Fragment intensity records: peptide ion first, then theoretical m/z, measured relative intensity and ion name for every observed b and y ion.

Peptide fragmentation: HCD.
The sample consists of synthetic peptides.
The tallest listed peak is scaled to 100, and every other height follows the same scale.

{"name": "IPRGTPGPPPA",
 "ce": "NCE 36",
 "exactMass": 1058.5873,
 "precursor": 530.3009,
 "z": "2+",
 "mz_values": [187.108, 211.144, 284.160, 311.687, 340.198, 367.245, 381.213, 388.724, 437.251, 485.777, 525.314, 535.287, 622.367, 679.389, 776.441, 849.458, 946.510],
 "intensity_values": [19, 1, 49, 2, 4, 1, 17, 20, 12, 1, 9, 2, 4, 100, 28, 1, 4],
 "assignment": ["y2", "b2", "y3", "b6(2+)", "b7(2+)", "b3", "y4", "b8(2+)", "b9(2+)", "b10(2+)", "b5", "y6", "b6", "b7", "b8", "y9", "y10"]}

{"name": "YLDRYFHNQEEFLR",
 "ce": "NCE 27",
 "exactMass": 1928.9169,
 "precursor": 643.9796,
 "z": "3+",
 "mz_values": [175.119, 277.155, 288.203, 435.271, 468.233, 498.240, 536.762, 555.262, 564.314, 619.291, 683.812, 693.357, 711.346, 748.334, 821.415, 827.392, 858.414, 878.410, 883.934, 935.458, 995.473],
 "intensity_values": [59, 28, 13, 20, 30, 100, 42, 91, 43, 70, 39, 77, 13, 29, 56, 61, 65, 11, 23, 86, 47],
 "assignment": ["y1", "b2", "y2", "y3", "y7(2+)", "b7(2+)", "y8(2+)", "b8(2+)", "y4", "b9(2+)", "b10(2+)", "y5", "b5", "b11(2+)", "y6", "y12(2+)", "b6", "b13(2+)", "y13(2+)", "y7", "b7"]}

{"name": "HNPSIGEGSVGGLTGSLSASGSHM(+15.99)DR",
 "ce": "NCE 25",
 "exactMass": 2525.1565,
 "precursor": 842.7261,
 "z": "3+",
 "mz_values": [175.119, 252.109, 287.624, 290.146, 359.650, 403.167, 436.194, 437.181, 438.685, 440.201, 482.201, 518.246, 538.743, 546.757, 549.278, 574.240, 603.299, 606.299, 610.770, 653.823, 661.294, 682.334, 717.836, 718.294, 725.850, 735.342, 746.346, 774.857, 782.392, 792.363, 805.326, 824.391, 825.908, 876.363, 879.396, 896.418, 960.939, 963.395, 978.464, 989.450, 1035.485, 1045.992, 1076.479, 1089.508, 1092.507, 1138.035, 1163.511, 1176.530, 1195.056, 1205.591, 1220.532, 1306.639, 1321.580, 1363.660, 1450.692, 1548.707],
 "intensity_values": [5, 100, 1, 2, 3, 4, 3, 2, 3, 2, 11, 4, 5, 8, 9, 2, 9, 2, 7, 9, 15, 2, 4, 12, 5, 6, 3, 7, 2, 3, 18, 7, 2, 15, 6, 6, 2, 27, 7, 16, 4, 6, 6, 3, 14, 76, 5, 2, 6, 7, 10, 3, 8, 2, 2, 2],
 "assignment": ["y1", "b2", "y4(2+)", "y2", "y6(2+)", "y7(2+)", "b4", "y3", "y8(2+)", "b9(2+)", "y9(2+)", "b11(2+)", "y10(2+)", "b12(2+)", "b5", "y4", "b13(2+)", "b6", "y12(2+)", "b14(2+)", "y13(2+)", "b15(2+)", "y14(2+)", "y6", "b16(2+)", "b7", "y15(2+)", "y16(2+)", "b17(2+)", "b8", "y7", "y17(2+)", "b18(2+)", "y8", "b9", "y19(2+)", "y20(2+)", "y9", "b10", "y21(2+)", "b11", "y22(2+)", "y10", "y23(2+)", "b12", "y24(2+)", "y11", "b25(2+)", "y25(2+)", "b13", "y12", "b14", "y13", "b15", "b16", "y16"]}

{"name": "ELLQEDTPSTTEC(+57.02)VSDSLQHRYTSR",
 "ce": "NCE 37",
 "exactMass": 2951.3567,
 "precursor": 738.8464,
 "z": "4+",
 "mz_values": [175.119, 243.134, 262.151, 356.218, 363.199, 410.215, 474.244, 484.277, 526.262, 530.786, 574.302, 613.319, 631.815, 675.331, 682.363, 708.664, 724.866, 728.346, 804.881, 819.422, 829.394, 869.402, 919.926, 970.450, 1013.966, 1062.492, 1113.016, 1147.597, 1170.530],
 "intensity_values": [16, 36, 3, 5, 4, 4, 3, 3, 9, 4, 98, 4, 19, 100, 3, 6, 52, 3, 88, 3, 8, 45, 38, 20, 22, 27, 5, 6, 4],
 "assignment": ["y1", "b2", "y2", "b3", "y3", "y6(2+)", "y7(2+)", "b4", "y4", "y8(2+)", "y9(2+)", "b5", "y10(2+)", "y11(2+)", "y5", "y18(3+)", "y12(2+)", "b6", "y13(2+)", "y6", "b7", "y14(2+)", "y15(2+)", "y16(2+)", "y17(2+)", "y18(2+)", "y19(2+)", "y9", "y20(2+)"]}

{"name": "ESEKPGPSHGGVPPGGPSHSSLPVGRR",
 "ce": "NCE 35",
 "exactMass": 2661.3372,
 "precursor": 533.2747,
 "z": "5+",
 "mz_values": [130.085, 175.119, 217.082, 292.685, 336.861, 365.872, 388.242, 392.743, 398.223, 417.230, 436.259, 468.588, 500.939, 504.789, 523.255, 532.244, 548.305, 571.272, 581.778, 584.363, 596.831, 625.342, 628.294, 630.304, 653.852, 698.031, 702.379, 707.341, 730.382, 735.852, 750.905, 800.439, 1259.601],
 "intensity_values": [6, 27, 6, 12, 24, 4, 6, 7, 19, 11, 44, 65, 43, 33, 9, 5, 39, 5, 14, 8, 17, 19, 4, 19, 43, 5, 100, 5, 6, 12, 16, 4, 4],
 "assignment": ["y3(3+)", "y1", "b2", "y5(2+)", "y9(3+)", "y10(3+)", "y3", "y7(2+)", "y11(3+)", "y12(3+)", "y8(2+)", "y14(3+)", "y15(3+)", "y9(2+)", "b17(3+)", "b11(2+)", "y10(2+)", "b5", "b12(2+)", "y5", "y11(2+)", "y12(2+)", "b6", "b13(2+)", "y13(2+)", "y22(3+)", "y14(2+)", "b15(2+)", "y23(3+)", "b16(2+)", "y15(2+)", "y16(2+)", "b13"]}

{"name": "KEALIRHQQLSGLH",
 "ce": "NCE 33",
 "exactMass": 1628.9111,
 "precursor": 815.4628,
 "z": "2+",
 "mz_values": [156.077, 258.145, 269.161, 326.182, 413.214, 442.266, 488.788, 526.298, 552.817, 609.359, 652.875, 681.386, 686.894, 711.451, 737.928, 848.510, 919.474, 976.569, 1075.576, 1104.627, 1188.660, 1217.711, 1304.743, 1361.765, 1474.849],
 "intensity_values": [100, 2, 8, 9, 12, 3, 4, 4, 11, 6, 2, 17, 6, 6, 20, 4, 2, 5, 3, 7, 3, 5, 2, 6, 6],
 "assignment": ["y1", "b2", "y2", "y3", "y4", "b4", "b8(2+)", "y5", "b9(2+)", "b10(2+)", "b11(2+)", "b12(2+)", "y12(2+)", "b6", "b13(2+)", "b7", "y8", "b8", "y9", "b9", "y10", "b10", "b11", "b12", "b13"]}

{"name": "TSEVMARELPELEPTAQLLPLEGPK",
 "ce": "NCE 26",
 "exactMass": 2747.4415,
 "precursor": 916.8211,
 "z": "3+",
 "mz_values": [147.113, 189.087, 244.166, 301.187, 318.130, 417.198, 430.230, 509.255, 548.238, 557.782, 622.303, 632.369, 640.366, 678.845, 696.890, 743.366, 753.451, 775.377, 866.535, 877.935, 904.419, 941.964, 994.593, 998.506, 1017.503, 1055.048, 1065.630, 1101.112, 1114.556, 1160.117, 1166.678, 1216.167, 1243.599, 1263.731, 1356.683, 1392.773, 1485.725, 1754.863],
 "intensity_values": [2, 2, 3, 10, 5, 4, 4, 2, 1, 3, 16, 100, 73, 9, 2, 9, 48, 2, 30, 3, 7, 3, 24, 7, 79, 2, 18, 3, 1, 2, 13, 2, 22, 67, 18, 8, 85, 2],
 "assignment": ["y1", "b2", "y2", "y3", "b3", "b4", "y4", "b9(2+)", "b5", "b10(2+)", "b11(2+)", "y12(2+)", "y6", "b12(2+)", "y13(2+)", "b13(2+)", "y7", "b7", "y8", "b16(2+)", "b8", "b17(2+)", "y9", "b18(2+)", "b9", "b19(2+)", "y10", "y20(2+)", "b10", "b21(2+)", "y11", "y22(2+)", "b11", "y12", "b12", "y13", "b13", "b16"]}

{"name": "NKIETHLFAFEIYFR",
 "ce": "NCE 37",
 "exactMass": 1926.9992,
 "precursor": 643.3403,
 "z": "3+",
 "mz_values": [175.119, 243.145, 322.187, 356.229, 362.193, 418.735, 485.251, 492.269, 586.320, 598.335, 671.851, 722.385, 723.378, 727.377, 836.462, 843.438, 874.446, 945.483, 1054.568, 1092.551, 1205.635, 1342.694, 1443.742],
 "intensity_values": [18, 12, 8, 9, 27, 6, 24, 1, 9, 43, 6, 4, 25, 33, 2, 1, 54, 79, 1, 100, 35, 2, 2],
 "assignment": ["y1", "b2", "y2", "b3", "b6(2+)", "b7(2+)", "y3", "b8(2+)", "b5", "y4", "y10(2+)", "b12(2+)", "b6", "y5", "b7", "y13(2+)", "y6", "y7", "b9", "y8", "y9", "y10", "y11"]}

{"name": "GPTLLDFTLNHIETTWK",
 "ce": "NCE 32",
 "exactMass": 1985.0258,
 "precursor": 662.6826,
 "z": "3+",
 "mz_values": [147.113, 155.081, 256.129, 333.192, 369.213, 434.240, 457.740, 482.297, 514.762, 535.287, 571.304, 597.324, 605.317, 621.828, 664.330, 695.362, 726.380, 752.875, 777.414, 809.417, 827.428, 845.440, 865.959, 914.473, 916.483, 1028.516, 1141.600, 1242.648, 1389.716, 1504.743, 1617.827],
 "intensity_values": [24, 40, 62, 26, 13, 11, 10, 3, 8, 18, 9, 1, 7, 27, 27, 47, 3, 80, 26, 100, 1, 1, 38, 26, 28, 31, 19, 17, 6, 8, 4],
 "assignment": ["y1", "b2", "b3", "y2", "b4", "y3", "y7(2+)", "b5", "y8(2+)", "y4", "y9(2+)", "b6", "b11(2+)", "y10(2+)", "y5", "y11(2+)", "b13(2+)", "y12(2+)", "y6", "y13(2+)", "b15(2+)", "b8", "y14(2+)", "y7", "y15(2+)", "y8", "y9", "y10", "y11", "y12", "y13"]}

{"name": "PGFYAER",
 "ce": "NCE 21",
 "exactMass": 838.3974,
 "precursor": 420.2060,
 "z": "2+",
 "mz_values": [155.081, 175.119, 302.150, 304.162, 375.199, 465.213, 536.250, 538.262, 685.330, 742.352],
 "intensity_values": [35, 8, 17, 3, 17, 3, 3, 39, 48, 100],
 "assignment": ["b2", "y1", "b3", "y2", "y3", "b4", "b5", "y4", "y5", "y6"]}

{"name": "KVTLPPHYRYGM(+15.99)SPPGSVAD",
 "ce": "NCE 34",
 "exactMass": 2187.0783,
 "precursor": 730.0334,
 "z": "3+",
 "mz_values": [134.045, 205.082, 228.171, 270.181, 329.218, 442.302, 539.355, 545.257, 642.309, 730.379, 773.895, 822.422, 899.459, 942.975, 992.509],
 "intensity_values": [28, 47, 5, 2, 5, 24, 4, 4, 9, 100, 18, 3, 6, 14, 5],
 "assignment": ["y1", "y2", "b2", "b5(2+)", "b3", "b4", "b5", "y6", "y7", "b12(2+)", "b13(2+)", "b14(2+)", "b16(2+)", "b17(2+)", "b18(2+)"]}

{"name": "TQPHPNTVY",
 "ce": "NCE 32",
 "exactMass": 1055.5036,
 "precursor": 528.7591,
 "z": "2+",
 "mz_values": [182.081, 230.114, 281.150, 338.164, 388.688, 464.225, 593.293, 675.321, 730.352, 776.369, 827.405, 875.437],
 "intensity_values": [100, 73, 10, 9, 17, 21, 43, 13, 7, 68, 35, 27],
 "assignment": ["y1", "b2", "y2", "b6(2+)", "b7(2+)", "b4", "y5", "b6", "y6", "b7", "y7", "b8"]}

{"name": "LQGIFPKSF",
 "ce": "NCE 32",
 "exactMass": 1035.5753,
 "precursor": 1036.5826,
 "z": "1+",
 "mz_values": [242.150, 299.171, 381.213, 412.255, 478.266, 559.324, 625.334, 795.440, 871.504],
 "intensity_values": [23, 36, 16, 17, 100, 5, 39, 13, 9],
 "assignment": ["b2", "b3", "y3", "b4", "y4", "b5", "y5", "y7", "b8"]}

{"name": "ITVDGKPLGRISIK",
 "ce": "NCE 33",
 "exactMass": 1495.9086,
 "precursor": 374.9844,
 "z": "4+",
 "mz_values": [147.113, 215.139, 260.197, 295.196, 393.763, 395.243, 428.266, 442.290, 506.337, 534.848, 592.362, 641.896, 673.436, 786.520, 883.572],
 "intensity_values": [39, 11, 4, 4, 7, 9, 5, 62, 6, 12, 41, 5, 12, 11, 100],
 "assignment": ["y1", "b2", "y2", "y8(3+)", "y7(2+)", "y11(3+)", "y12(3+)", "y8(2+)", "y9(2+)", "y10(2+)", "y11(2+)", "y12(2+)", "y6", "y7", "y8"]}